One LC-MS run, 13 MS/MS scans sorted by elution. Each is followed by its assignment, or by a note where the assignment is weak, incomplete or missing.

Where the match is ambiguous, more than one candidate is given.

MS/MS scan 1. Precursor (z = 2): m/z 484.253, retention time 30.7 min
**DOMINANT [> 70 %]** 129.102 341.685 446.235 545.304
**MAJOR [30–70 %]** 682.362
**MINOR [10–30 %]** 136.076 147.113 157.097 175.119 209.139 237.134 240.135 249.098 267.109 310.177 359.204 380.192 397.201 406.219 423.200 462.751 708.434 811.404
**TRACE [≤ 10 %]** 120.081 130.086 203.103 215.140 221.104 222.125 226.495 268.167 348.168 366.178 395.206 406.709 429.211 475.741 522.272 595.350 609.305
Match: (carb)-IEHVSPSR
Conf.: 90%
Lower-ranked matches: none close
Modified residues: carbamylation on the N-terminus
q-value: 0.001
Measured neutral mass: 966.491 Da
Stretches of unproven order: P6-S7
Fragment annotation:
a1 129.10
y4 446.24
y5 545.30
y6++ 341.69
y6 682.36
b1 157.10
b3 423.20
y3 359.20
y7 811.40
internal EH 267.11
y1 175.12
internal HV 237.13
internal EH-H2O 249.10
internal HV-CO 209.14
b4 522.27
parent-NH3++ 475.74
y4-NH3 429.21
internal EHV 366.18
a3 395.21
internal EHV-H2O 348.17
b5 609.31

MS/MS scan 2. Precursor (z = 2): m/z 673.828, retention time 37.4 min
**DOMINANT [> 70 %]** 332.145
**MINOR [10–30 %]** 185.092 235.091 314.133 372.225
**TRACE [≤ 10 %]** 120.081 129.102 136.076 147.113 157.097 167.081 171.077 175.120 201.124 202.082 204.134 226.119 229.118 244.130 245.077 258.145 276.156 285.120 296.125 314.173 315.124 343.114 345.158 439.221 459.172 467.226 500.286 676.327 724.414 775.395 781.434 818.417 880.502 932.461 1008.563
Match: LDDDIVNQSAQ(deam)K
Conf.: 75%
Lower-ranked matches: LDDDIVN(deam)QSAQK (confidence 10%); other (confidence 15%)
Measured neutral mass: 1345.641 Da
Fragment annotation (top candidate):
y1-H2O 129.10
y7 775.40
y1 147.11
y6 676.33
b4 459.17
b2 229.12
a2 201.12
y2 276.16
y2-H2O 258.15

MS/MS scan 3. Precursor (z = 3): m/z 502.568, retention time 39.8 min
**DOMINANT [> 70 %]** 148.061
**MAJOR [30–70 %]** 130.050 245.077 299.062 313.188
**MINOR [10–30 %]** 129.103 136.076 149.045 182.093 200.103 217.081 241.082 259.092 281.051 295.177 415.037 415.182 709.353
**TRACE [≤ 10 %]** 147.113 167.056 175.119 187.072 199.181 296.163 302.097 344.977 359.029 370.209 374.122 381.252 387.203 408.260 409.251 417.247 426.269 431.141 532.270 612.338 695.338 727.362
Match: GGM(ox)IHSPNYDELR selected as M+1
Conf.: 75%
Lower-ranked matches: other (confidence 25%)
Measured neutral mass: 1504.682 Da (M+1 peak)
Fragment annotation:
Imm-Y 136.08
y1 175.12
y4 532.27
y3 417.25
y5 695.34

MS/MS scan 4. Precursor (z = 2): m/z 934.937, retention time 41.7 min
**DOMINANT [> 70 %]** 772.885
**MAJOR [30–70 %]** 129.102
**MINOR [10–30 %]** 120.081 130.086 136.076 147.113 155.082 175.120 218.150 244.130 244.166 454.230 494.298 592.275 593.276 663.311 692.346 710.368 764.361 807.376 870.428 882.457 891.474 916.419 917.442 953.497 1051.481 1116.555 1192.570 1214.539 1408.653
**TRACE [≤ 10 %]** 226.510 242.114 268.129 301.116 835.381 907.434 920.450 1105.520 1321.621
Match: FAQNSESGQLDVDTETK
Conf.: 90%
Lower-ranked matches: none close
Modified residues: none
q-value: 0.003
Measured neutral mass: 1867.859 Da
Termini: one end was not made by the enzyme
Stretches of unproven order: F1-N4, G8-Q9, D13-T16
Fragment annotation:
y1-H2O 129.10
y1 147.11
y11 1192.57
y5 593.28
y1-NH3 130.09
Imm-F 120.08
y7 807.38
y6 692.35
y13 1408.65
y10 1105.52
y8 920.45
y12 1321.62

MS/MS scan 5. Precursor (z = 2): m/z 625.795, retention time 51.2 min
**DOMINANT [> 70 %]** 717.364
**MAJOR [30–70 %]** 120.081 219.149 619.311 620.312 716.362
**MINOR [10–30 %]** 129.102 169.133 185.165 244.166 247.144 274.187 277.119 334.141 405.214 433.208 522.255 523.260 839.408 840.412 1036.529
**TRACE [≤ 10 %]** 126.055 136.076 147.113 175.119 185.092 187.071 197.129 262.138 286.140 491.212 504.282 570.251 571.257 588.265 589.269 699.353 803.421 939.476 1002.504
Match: EMADGLEITDR selected as M+1
Conf.: 45%
Lower-ranked matches: other (confidence 55%)
Measured neutral mass: 1249.575 Da (M+1 peak)
Fragment annotation:
y4 504.28
y1 175.12
y7 803.42

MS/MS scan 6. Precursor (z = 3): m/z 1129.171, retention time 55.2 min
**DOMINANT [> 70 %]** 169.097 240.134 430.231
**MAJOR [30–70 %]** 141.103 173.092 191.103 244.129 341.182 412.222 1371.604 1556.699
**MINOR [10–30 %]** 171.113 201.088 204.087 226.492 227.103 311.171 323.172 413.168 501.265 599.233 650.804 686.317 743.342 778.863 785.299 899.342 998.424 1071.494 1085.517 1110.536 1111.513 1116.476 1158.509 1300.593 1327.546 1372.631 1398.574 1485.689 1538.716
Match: VAIDSPDKTDEEANAPEGEAN(deam)GENVEAEAPAATA selected as M+2
Conf.: 50%
Lower-ranked matches: VAIDSPDKTDEEANAPEGEANGEN(deam)VEAEAPAATA selected as M+2 (confidence 10%); other (confidence 40%)
Measured neutral mass: 3384.491 Da (M+2 peak)
Fragment annotation (top candidate):
y5 430.23
internal APA 240.13
internal AP 169.10
b15 1556.70
y2 191.10
y5-H2O 412.22
internal PDK 341.18
internal AP-CO 141.10
b13 1371.60
y2-H2O 173.09
y3-H2O 244.13
b15++ 778.86
internal PEGE 413.17
b13++ 686.32
internal PEGEAN(deam) 599.23
internal APAA 311.17
internal EA 201.09
b12 1300.59
y6 501.27
b14 1485.69
y14-NH3 1327.55
b2 171.11
b12++ 650.80
b14++ 743.34
internal PE 227.10
b15-H2O 1538.72

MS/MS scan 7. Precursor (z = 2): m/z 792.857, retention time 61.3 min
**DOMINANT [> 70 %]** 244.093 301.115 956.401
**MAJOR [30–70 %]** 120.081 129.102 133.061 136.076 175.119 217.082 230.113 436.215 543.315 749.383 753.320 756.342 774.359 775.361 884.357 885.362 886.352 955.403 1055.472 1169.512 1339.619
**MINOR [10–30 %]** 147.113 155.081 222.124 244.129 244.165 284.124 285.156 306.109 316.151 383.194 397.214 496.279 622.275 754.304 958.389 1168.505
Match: DQGLNVAMMADSSSR selected as M+3
Conf.: 90%
Lower-ranked matches: DQGLN(deam)VAMMADSSSR selected as M+2 (confidence 10%)
Modified residues: none
Measured neutral mass: 1583.699 Da (M+3 peak)
Stretches of unproven order: D1-Q2, N5-V6, A10-D11
Fragment annotation (top candidate):
b3 301.12
y9 iso1 956.40
b2 244.09
y9 955.40
y11 iso1 1169.51
y1 175.12
y4 436.22
y8 iso1 885.36
y8 884.36
y7 753.32
y11 1168.51
y6 622.28
internal GLN 285.16

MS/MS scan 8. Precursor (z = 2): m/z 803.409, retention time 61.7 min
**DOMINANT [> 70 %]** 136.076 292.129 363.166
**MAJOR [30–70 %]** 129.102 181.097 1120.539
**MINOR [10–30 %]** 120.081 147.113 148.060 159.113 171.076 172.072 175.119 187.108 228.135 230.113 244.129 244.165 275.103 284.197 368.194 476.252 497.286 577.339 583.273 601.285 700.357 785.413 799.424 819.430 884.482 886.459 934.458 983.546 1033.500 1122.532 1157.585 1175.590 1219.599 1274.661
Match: GNLTVWDTSTNAAVR selected as M+1
Conf.: 90%
Lower-ranked matches: none close
Modified residues: none
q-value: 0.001
Measured neutral mass: 1604.803 Da (M+1 peak)
Stretches of unproven order: G1-N2, L3-T4, T8-V14
Fragment annotation:
y10 1120.54
y9 934.46
y1 175.12
b2 172.07
y8 819.43
b4-H2O 368.19
y11 1219.60

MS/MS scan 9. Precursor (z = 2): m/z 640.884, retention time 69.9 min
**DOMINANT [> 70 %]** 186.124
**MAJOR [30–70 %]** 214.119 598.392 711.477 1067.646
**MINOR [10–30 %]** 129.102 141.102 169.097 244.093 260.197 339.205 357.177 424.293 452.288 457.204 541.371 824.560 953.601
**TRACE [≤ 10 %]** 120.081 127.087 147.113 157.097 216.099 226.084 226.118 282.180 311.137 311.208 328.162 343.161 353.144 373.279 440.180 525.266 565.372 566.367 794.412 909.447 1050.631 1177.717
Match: not identified
Measured neutral mass: 1279.753 Da

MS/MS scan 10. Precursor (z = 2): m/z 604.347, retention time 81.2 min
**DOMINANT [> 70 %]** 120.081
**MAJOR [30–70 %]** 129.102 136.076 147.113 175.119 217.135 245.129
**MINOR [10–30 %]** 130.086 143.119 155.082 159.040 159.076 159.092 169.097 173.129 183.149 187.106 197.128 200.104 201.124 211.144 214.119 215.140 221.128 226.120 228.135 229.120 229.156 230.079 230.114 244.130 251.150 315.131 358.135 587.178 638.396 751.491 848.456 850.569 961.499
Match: (carb)-DAQVLLQHLK
Conf.: 85%
Lower-ranked matches: other (confidence 15%)
Modified residues: carbamylation on the N-terminus
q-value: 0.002
Measured neutral mass: 1206.679 Da
Stretches of unproven order: L6-L9
Fragment annotation:
y1-H2O 129.10
y1 147.11
y6 751.49
y1-NH3 130.09
b2 230.08
b3 358.14
y5 638.40
b1 159.04

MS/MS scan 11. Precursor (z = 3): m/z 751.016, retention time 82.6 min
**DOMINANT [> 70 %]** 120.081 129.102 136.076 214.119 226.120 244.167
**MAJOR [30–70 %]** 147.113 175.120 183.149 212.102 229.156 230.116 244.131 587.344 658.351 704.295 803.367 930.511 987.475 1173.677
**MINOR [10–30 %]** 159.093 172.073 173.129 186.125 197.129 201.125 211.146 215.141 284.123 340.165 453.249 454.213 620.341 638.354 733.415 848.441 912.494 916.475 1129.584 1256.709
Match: QIFDEDSGLPC(cam)ALVNDGAGDR selected as M+2
Conf.: 60%
Lower-ranked matches: other (confidence 40%)
Measured neutral mass: 2250.026 Da (M+2 peak)
Fragment annotation:
Imm-F 120.08
y1 175.12
y10 987.48
y7 704.30
y8 803.37

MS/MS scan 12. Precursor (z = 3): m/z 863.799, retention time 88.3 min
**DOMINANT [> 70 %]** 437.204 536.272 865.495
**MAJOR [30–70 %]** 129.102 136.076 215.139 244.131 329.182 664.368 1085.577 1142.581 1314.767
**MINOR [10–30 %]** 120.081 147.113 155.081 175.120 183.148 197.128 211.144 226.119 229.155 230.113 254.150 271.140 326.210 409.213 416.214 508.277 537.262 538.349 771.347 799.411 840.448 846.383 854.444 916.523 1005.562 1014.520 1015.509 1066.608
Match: no confident match
Measured neutral mass: 2588.375 Da

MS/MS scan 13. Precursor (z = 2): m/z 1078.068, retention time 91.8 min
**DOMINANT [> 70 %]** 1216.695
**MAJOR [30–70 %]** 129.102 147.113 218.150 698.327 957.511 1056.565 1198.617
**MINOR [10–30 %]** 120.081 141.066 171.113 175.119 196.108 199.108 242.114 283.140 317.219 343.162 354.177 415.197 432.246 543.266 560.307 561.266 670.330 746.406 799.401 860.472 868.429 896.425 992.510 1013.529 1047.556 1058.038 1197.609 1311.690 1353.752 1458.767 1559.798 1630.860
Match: AVPANAATFLGVELAHQAMNK selected as M+2
Conf.: 45%
Lower-ranked matches: other (confidence 55%)
Measured neutral mass: 2154.121 Da (M+2 peak)
Fragment annotation:
y1 147.11
y11 iso1 1198.62
y1-H2O 129.10
y7 799.40
y11 1197.61
b11 1013.53
Imm-F 120.08
b2 171.11

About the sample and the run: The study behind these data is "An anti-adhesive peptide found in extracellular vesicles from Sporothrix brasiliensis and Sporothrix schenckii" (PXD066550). Organism of origin: Sporothrix sp. Digest: trypsin. The instrument was Orbitrap Exploris 480, and the fragmentation method was HCD.